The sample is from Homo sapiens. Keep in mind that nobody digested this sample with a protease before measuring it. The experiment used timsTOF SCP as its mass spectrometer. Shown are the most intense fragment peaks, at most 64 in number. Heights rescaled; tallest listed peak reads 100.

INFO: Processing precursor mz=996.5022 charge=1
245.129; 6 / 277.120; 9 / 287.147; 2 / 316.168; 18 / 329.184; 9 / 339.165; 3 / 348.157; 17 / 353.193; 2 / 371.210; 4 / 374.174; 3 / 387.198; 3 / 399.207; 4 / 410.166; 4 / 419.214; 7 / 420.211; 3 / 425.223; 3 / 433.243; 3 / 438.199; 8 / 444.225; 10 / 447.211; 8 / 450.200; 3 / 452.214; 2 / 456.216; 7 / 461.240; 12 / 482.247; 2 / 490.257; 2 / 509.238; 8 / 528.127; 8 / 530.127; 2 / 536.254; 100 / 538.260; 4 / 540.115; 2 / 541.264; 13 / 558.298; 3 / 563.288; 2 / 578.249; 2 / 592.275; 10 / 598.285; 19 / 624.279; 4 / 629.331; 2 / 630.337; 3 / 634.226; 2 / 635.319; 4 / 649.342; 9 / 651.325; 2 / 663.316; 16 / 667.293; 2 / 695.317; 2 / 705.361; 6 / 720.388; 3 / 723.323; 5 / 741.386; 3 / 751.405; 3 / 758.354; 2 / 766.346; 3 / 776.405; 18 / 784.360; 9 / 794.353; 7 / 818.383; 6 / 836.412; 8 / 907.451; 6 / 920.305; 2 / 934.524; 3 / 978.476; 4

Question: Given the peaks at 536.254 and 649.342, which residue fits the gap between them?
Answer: The separation is 113.088, consistent with leucine or isoleucine (L/I) at residue mass 113.084.

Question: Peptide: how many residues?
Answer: The peptide is 9 residues long.

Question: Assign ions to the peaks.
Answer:
536.25	y5
649.34	y6
720.39	y7
277.12	b2
348.16	b3
461.24	b4
558.30	b5
705.36	b6
776.41	b7
907.45	b8
433.24	a4
978.48	prec-H2O
245.13	int. PF
316.17	int. PFA
447.21	int. PFAM

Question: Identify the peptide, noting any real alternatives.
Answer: {"FEALPFAMA": 0.99}

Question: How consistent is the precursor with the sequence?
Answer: That is an error of +16.3 ppm, since the calculated m/z is 996.4859.

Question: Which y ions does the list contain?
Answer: y5, y6 and y7.